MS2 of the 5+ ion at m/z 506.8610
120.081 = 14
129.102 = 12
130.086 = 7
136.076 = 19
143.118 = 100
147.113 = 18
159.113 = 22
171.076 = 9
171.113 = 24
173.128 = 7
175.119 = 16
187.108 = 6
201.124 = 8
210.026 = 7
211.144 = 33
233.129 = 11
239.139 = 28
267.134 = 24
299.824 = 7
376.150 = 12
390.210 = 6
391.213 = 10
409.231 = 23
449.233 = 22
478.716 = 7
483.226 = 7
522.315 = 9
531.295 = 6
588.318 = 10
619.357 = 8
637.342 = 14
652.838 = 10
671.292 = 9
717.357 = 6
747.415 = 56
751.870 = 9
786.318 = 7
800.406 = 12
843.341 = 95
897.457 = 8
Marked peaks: 175.119 y1 +R, 409.231 y3 +PH, 522.315 y4 +I, 637.342 y5 +D, 800.406 y6 +Y, 897.457 y7 +P, 449.233 y7^2, 299.824 y7^3, 187.108 b2 +SV, 531.295 b10^2, 588.318 b11^2 +N, 652.838 b12^2 +E, 717.357 b13^2 +E, 751.870 b14-18^2, 159.113 a2, 376.150 int. PYD, 136.076 imm. Y
Sequence: SVSQGHRPVINEESLPYDIPHR (0.99)
Mods: none; Chemical formula: C110H172N34O35; Calculated monoisotopic mass: 2529.2724 Da; Precursor error: -1.5 ppm; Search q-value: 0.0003; Protein match: Receptor-interacting serine/threonine-protein kinase 2 (RIPK2, O43353); Protein positions: 241-262; Neutral mass: 2529.269 Da; Termini: one end was not made by the enzyme; Residues the ladder does not order: S1-V2, S3-I10, S14-L15, P20-H21

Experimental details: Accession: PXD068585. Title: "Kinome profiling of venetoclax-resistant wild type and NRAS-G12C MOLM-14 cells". The sample was obtained from Homo sapiens. Conditions of this sample: strain: MOLM-14; material: cells; genotype: NRAS G12C; extract: multiplexed kinase inhibitor bead enrichment. Digestion protease: trypsin. For these measurements the instrument was Q Exactive HF and fragmentation was done by HCD.